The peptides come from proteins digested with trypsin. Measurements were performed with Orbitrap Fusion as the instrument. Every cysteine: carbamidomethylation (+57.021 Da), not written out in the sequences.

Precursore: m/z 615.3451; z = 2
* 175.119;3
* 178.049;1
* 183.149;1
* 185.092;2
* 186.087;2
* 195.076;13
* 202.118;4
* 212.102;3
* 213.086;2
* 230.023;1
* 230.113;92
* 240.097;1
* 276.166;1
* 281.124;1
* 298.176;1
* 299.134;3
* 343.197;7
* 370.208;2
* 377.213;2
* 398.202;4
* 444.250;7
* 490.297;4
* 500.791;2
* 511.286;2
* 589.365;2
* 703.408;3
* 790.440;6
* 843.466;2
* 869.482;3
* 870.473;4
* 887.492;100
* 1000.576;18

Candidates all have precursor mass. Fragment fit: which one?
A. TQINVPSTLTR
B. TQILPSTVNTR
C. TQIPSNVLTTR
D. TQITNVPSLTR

Answer: C
Count the b and y ions that match: 9 for A, 8 for B, 13 for C and 8 for D.

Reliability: 99%
Annotated peaks:
175.119 y1
185.092 PS internal
202.118 a2
212.102 b2-H2O
213.086 b2-NH3
230.113 b2
276.166 y2
281.124 PSN-H2O internal
298.176 IPS internal
299.134 PSN internal
343.197 b3
377.213 y3
398.202 PSNV internal
444.250 y8++
490.297 y4
500.791 y9++
511.286 PSNVL internal
589.365 y5
703.408 y6
790.440 y7
869.482 y8-H2O
870.473 y8-NH3
887.492 y8
1000.576 y9